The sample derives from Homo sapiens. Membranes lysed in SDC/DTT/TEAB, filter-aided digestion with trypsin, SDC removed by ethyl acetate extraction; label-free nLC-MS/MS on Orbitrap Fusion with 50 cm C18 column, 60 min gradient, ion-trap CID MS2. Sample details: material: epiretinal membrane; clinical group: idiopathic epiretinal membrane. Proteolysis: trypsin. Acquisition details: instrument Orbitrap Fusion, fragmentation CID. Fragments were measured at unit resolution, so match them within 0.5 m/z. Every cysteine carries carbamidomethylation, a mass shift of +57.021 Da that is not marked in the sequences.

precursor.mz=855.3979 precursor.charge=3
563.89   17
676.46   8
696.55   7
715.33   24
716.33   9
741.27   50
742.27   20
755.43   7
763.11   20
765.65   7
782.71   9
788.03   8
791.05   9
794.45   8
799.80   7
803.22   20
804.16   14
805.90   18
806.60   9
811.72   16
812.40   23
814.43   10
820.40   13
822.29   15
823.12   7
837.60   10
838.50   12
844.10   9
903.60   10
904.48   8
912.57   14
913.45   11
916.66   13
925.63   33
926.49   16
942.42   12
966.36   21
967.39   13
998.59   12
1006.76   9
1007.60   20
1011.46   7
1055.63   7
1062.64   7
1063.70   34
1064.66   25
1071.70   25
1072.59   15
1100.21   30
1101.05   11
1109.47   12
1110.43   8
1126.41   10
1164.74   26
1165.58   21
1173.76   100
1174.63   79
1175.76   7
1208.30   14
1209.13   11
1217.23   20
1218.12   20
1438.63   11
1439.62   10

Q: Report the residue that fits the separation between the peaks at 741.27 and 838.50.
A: Peak-to-peak difference 97.23; matches proline (P), residue mass 97.05.

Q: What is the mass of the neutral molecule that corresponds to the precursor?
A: Computed: 2563.172 Da. Method: (m/z − 1.00728) × 3.

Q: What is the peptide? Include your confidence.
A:
* HSQTTDAPQCPQGTLQVYEGFSL (confidence 0.99)

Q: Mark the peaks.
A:
mz,ion
563.89,b10++
676.46,b12++
715.33,y6
716.33,y6 isotope
741.27,b7
742.27,b7 isotope
755.43,b14++
811.72,b15++
814.43,y7
820.40,b8-H2O
838.50,b8
925.63,b17++
942.42,y8
966.36,b9
967.39,b9 isotope
1055.63,y9
1062.64,b19-H2O++
1071.70,b19++
1100.21,b20++
1109.47,b10-NH3
1110.43,b10-NH3 isotope
1126.41,b10
1173.76,b21++
1217.23,b22++
1438.63,y13
1439.62,y13 isotope

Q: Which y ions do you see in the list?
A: y6, y7, y8, y9 and y13.

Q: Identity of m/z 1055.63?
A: m/z 1055.63: y9, the last 9 residues (LQVYEGFSL), charge 1+.

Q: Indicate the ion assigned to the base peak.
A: m/z 1173.76, ion b21++, the first 21 residues (HSQTTDAPQCPQGTLQVYEGF), charge 2+.